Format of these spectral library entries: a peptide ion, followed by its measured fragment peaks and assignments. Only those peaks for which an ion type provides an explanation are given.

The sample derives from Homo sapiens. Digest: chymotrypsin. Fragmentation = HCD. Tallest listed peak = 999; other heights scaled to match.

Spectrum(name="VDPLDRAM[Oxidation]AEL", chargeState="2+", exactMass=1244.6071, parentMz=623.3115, productMz=np.array([1146.548, 1114.522, 1031.521, 985.479, 967.523, 934.468, 914.442, 870.470, 821.384, 803.374, 757.385, 706.357, 700.346, 516.265, 507.260, 484.266, 326.172, 243.135, 215.103, 211.145, 201.087, 187.108, 183.150, 132.102]), intensity=np.array([76, 54, 596, 63, 242, 196, 76, 46, 296, 81, 66, 58, 135, 999, 137, 245, 65, 195, 298, 75, 121, 234, 132, 140]), assignment=["y10+", "b10+", "y9+", "b9+", "y9-CH4SO+", "y8+", "b8+", "y8-CH4SO+", "y7+", "y7-H2O+", "y7-CH4SO+", "y6+", "int. PLDRAM[Oxidation]", "y9++", "y9-H2O++", "y9-CH4SO++", "int. DPL", "y2-H2O+", "b2+", "int. PL", "int. AE", "a2+", "int. PL-CO", "y1+"])
Conf.: very strong, 99%